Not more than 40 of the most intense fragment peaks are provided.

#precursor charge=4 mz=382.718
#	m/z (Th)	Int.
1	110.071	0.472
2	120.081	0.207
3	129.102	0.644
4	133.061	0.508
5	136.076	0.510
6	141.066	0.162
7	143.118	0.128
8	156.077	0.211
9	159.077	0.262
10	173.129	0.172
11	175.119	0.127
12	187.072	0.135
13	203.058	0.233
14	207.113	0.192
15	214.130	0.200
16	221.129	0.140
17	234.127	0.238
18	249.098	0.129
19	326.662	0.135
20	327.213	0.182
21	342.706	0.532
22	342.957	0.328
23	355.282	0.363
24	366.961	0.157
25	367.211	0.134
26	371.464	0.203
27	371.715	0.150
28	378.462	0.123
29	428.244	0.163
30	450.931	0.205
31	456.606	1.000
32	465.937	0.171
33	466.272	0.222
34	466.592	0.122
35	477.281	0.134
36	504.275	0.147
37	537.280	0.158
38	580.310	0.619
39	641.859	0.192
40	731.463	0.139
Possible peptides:
- SNRHGLIRKYGLN, probability 60%
- something else, probability 40%
Peak annotations:
ion	m/z
y1	133.061
b11 2+	641.859
b11 3+	428.244
b12 3+	465.937
parent-NH3 4+	378.462
immonium H	110.071
immonium Y	136.076
b12 3+ M+1	466.272

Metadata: Species listed for the study: Escherichia coli and Homo sapiens. Sample conditions: strain: A549; material: cells. Undigested sample; no protease applied. MS2 spectra: HCD, acquired on Orbitrap Exploris 480.